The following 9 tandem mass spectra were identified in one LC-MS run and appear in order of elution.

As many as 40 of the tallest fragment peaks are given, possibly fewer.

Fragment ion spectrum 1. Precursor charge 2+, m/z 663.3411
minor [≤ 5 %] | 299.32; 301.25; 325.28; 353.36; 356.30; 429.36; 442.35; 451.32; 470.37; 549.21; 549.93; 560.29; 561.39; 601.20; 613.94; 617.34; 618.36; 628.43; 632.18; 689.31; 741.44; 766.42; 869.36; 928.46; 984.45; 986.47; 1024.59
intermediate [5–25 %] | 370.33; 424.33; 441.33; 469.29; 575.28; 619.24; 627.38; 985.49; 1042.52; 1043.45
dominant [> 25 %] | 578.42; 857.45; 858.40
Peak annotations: 370.33 [a_5], 429.36 [y_8++], 441.33 [a_6], 451.32 [b_6-H2O], 469.29 [b_6], 470.37 [b_6 M+1], 560.29 [y_5], 561.39 [y_5 M+1], 578.42 [y_12++], 613.94 [y_13++], 619.24 [b_8-H2O], 689.31 [y_6], 766.42 [b_9], 857.45 [y_8], 858.40 [y_8 M+1], 928.46 [y_9], 985.49 [y_10], 986.47 [y_10 M+1], 1024.59 [y_11-H2O], 1042.52 [y_11], 1043.45 [y_11 M+1]
Candidate peptides:
- VALGGAPAEANAER | 99%
PTMs: none
Chemical formula: C55H92N18O20
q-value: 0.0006
Observed mass: 1324.668 Da

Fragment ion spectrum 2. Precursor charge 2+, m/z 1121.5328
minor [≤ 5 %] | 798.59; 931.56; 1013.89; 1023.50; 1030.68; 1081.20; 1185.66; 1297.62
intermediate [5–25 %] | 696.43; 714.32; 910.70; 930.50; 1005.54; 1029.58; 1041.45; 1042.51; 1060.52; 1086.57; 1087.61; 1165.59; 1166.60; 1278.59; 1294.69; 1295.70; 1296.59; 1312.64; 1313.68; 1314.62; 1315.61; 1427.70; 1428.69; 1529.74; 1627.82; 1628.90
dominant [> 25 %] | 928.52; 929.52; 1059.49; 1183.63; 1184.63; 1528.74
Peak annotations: 696.43 [b_7-H2O], 928.52 [y_9], 929.52 [y_9 M+1], 930.50 [b_9], 931.56 [b_9 M+1], 1029.58 [y_10], 1030.68 [y_10 M+1], 1041.45 [b_10-H2O], 1059.49 [b_10], 1060.52 [b_10 M+1], 1086.57 [y_11], 1087.61 [y_11 M+1], 1165.59 [y_12-H2O], 1183.63 [y_12], 1184.63 [y_12 M+1], 1294.69 [y_13-H2O], 1296.59 [b_13-H2O], 1312.64 [y_13], 1313.68 [y_13 M+1], 1314.62 [b_13], 1315.61 [b_13 M+1], 1427.70 [y_14], 1428.69 [y_14 M+1], 1528.74 [y_15], 1529.74 [y_15 M+1], 1627.82 [y_16], 1628.90 [y_16 M+1]
Candidate peptides:
- TPVSTEVTDEPGTPGNEGDIVK | 90%
PTMs: none
Chemical formula: C94H152N24O39
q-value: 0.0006
Observed mass: 2241.051 Da

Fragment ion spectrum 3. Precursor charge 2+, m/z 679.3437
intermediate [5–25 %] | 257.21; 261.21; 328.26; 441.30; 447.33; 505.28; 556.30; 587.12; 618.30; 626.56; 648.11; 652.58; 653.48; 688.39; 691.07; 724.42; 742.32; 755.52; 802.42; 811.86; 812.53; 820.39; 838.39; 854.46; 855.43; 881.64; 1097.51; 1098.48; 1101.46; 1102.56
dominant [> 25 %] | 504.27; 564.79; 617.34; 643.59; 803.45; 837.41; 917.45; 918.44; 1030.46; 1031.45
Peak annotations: 257.21 [b_3], 261.21 [y_2], 328.26 [b_4], 441.30 [b_5], 447.33 [y_3], 504.27 [y_4], 505.28 [y_4 M+1], 556.30 [b_6], 617.34 [y_5], 618.30 [y_5 M+1], 688.39 [y_6], 724.42 [b_8-NH3], 802.42 [y_7], 837.41 [b_9-NH3], 838.39 [b_9-NH3 M+1], 854.46 [b_9], 855.43 [b_9 M+1], 917.45 [y_8], 1030.46 [y_9], 1097.51 [b_11], 1098.48 [b_11 M+1], 1101.46 [y_10], 1102.56 [y_10 M+1]
Candidate peptides:
- ANAALDNAIGWNK | 99%
PTMs: none
Chemical formula: C59H92N18O19
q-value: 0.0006
Observed mass: 1356.673 Da

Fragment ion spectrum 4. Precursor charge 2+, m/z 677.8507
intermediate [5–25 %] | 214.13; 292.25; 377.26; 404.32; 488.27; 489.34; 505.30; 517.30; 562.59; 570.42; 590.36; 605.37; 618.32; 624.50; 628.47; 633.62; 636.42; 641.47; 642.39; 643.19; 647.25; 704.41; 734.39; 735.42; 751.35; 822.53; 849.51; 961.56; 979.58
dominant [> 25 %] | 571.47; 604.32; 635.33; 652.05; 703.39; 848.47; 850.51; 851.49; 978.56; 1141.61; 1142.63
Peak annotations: 214.13 [b_2], 377.26 [b_3], 404.32 [y_4], 488.27 [b_4-NH3], 505.30 [b_4], 517.30 [y_5], 571.47 [y_10++], 604.32 [y_6], 605.37 [y_6 M+1], 628.47 [y_11++], 635.33 [b_5-NH3], 636.42 [b_5-NH3 M+1], 703.39 [y_7], 704.41 [y_7 M+1], 734.39 [b_6-NH3], 735.42 [b_6-NH3 M+1], 751.35 [b_6], 850.51 [y_8], 851.49 [y_8 M+1], 961.56 [y_9-NH3], 978.56 [y_9], 979.58 [y_9 M+1], 1141.61 [y_10], 1142.63 [y_10 M+1]
Candidate peptides:
- VNYQFVSIEGAK | 99%
PTMs: none
Chemical formula: C62H95N15O19
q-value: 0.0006
Observed mass: 1353.687 Da

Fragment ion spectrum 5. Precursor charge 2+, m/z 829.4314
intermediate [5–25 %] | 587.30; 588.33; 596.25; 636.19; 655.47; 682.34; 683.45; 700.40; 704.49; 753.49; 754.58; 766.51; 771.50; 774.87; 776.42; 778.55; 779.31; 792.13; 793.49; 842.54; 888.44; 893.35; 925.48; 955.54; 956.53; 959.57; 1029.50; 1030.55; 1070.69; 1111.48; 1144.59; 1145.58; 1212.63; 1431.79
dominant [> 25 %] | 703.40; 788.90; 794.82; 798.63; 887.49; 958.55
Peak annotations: 588.33 [y_6], 682.34 [b_7-H2O], 700.40 [b_7], 703.40 [y_7], 704.49 [y_7 M+1], 753.49 [b_8-H2O], 771.50 [b_8], 842.54 [b_9], 887.49 [y_9], 888.44 [y_9 M+1], 955.54 [b_10], 956.53 [b_10 M+1], 958.55 [y_10], 959.57 [y_10 M+1], 1029.50 [y_11], 1030.55 [y_11 M+1], 1070.69 [b_11], 1144.59 [y_12], 1145.58 [y_12 M+1], 1212.63 [b_13], 1431.79 [y_15]
Candidate peptides:
- LLDTADAAAIDAAADLK | 99%
PTMs: none
Chemical formula: C71H120N18O27
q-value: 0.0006
Observed mass: 1656.848 Da

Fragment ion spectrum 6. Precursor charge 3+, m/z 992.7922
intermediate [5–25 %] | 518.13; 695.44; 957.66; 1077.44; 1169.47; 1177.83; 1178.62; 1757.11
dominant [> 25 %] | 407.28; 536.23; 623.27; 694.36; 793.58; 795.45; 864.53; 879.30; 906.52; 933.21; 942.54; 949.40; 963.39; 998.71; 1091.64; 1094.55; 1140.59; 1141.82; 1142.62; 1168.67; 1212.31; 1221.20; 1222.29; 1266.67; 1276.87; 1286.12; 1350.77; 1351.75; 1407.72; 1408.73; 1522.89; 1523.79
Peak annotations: 407.28 [y_3], 536.23 [y_4], 623.27 [y_5], 694.36 [y_6], 695.44 [y_6 M+1], 795.45 [y_7], 906.52 [b_20++], 933.21 [b_21-H2O++], 963.39 [y_8-H2O], 998.71 [b_22++], 1077.44 [b_12], 1091.64 [b_23++], 1094.55 [y_9], 1141.82 [b_24++], 1168.67 [b_25-H2O++], 1177.83 [b_25++], 1212.31 [b_26-H2O++], 1221.20 [b_26++], 1276.87 [b_27-H2O++], 1407.72 [b_16], 1408.73 [b_16 M+1]
Candidate peptides:
- DASGDPSSSTATGTATYLGAALWTASEPYK | 90%
PTMs: none
Chemical formula: C129H194N32O49
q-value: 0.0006
Observed mass: 2975.355 Da

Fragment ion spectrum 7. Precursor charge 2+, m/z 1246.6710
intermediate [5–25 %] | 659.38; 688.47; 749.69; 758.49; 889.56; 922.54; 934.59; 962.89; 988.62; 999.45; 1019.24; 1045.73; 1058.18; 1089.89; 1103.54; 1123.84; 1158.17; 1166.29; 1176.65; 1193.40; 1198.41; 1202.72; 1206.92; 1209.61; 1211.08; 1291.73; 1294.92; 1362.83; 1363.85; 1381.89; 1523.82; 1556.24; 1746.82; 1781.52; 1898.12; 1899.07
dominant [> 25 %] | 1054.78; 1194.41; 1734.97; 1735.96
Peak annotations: 758.49 [b_7], 889.56 [y_8], 988.62 [y_9], 1045.73 [y_19-H2O++], 1054.78 [y_19++], 1176.65 [y_11], 1291.73 [y_12], 1362.83 [y_13], 1363.85 [y_13 M+1], 1734.97 [y_16], 1735.96 [y_16 M+1], 1898.12 [y_17], 1899.07 [y_17 M+1]
Candidate peptides:
- VTLAPLYPQFADSTVTTVIEQAK | 90%
PTMs: none
Chemical formula: C114H182N26O36
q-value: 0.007
Observed mass: 2491.327 Da

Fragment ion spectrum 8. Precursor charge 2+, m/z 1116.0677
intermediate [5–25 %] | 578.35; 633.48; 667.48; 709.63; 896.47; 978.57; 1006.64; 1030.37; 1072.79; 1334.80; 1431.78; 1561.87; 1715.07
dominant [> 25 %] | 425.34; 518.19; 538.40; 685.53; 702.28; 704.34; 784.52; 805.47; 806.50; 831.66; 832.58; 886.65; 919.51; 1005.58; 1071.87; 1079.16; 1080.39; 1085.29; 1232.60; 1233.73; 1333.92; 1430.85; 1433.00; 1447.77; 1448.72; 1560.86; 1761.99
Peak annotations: 518.19 [y_4], 667.48 [y_12++], 704.34 [y_6], 784.52 [b_9], 805.47 [y_7], 806.50 [y_7 M+1], 1005.58 [y_9], 1006.64 [y_9 M+1], 1232.60 [y_11], 1233.73 [y_11 M+1], 1333.92 [y_12], 1334.80 [y_12 M+1], 1447.77 [y_13], 1448.72 [y_13 M+1], 1560.86 [y_14], 1561.87 [y_14 M+1]
Candidate peptides:
- GGADAVSLINTINSITSVDLDR | 90%
PTMs: none
Chemical formula: C93H159N27O36
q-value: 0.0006
Observed mass: 2230.121 Da

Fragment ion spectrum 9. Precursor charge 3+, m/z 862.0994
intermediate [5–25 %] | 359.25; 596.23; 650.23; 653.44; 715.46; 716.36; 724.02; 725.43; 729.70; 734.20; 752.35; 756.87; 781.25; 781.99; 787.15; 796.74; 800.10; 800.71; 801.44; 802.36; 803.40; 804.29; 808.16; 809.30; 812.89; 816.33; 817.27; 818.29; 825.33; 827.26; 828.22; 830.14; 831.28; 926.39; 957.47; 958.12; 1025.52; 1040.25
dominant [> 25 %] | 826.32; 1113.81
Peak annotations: 359.25 [y_3], 653.44 [y_5], 724.02 [b_14++], 734.20 [y_13++ or y_6-H2O], 752.35 [y_6], 818.29 [b_8], 830.14 [b_16++], 926.39 [y_8], 957.47 [b_19-H2O++], 1025.52 [y_9], 1040.25 [b_20++], 1113.81 [b_21++]
Candidate peptides:
- VYSPQADGSVIEAEIVSSVFFDPK | 90%
PTMs: none
Chemical formula: C118H178N26O39
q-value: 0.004
Observed mass: 2583.276 Da

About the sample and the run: Sample origin: Pseudomonas putida KT2440. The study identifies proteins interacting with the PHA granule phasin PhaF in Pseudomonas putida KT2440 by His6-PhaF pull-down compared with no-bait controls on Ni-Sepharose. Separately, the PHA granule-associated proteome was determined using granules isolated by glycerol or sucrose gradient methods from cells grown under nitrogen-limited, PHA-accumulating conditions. Sample conditions: strain: KT2440; material: PHA granules; medium: M63 nitrogen-limited minimal medium with 15 mM sodium octanoate; time: 24 hours; extract: sucrose gradient granule isolation. Digestion protease: trypsin. Instrument and fragmentation method: LTQ Orbitrap Velos, CID. Low-resolution MS/MS; allow 0.5 m/z on fragment masses.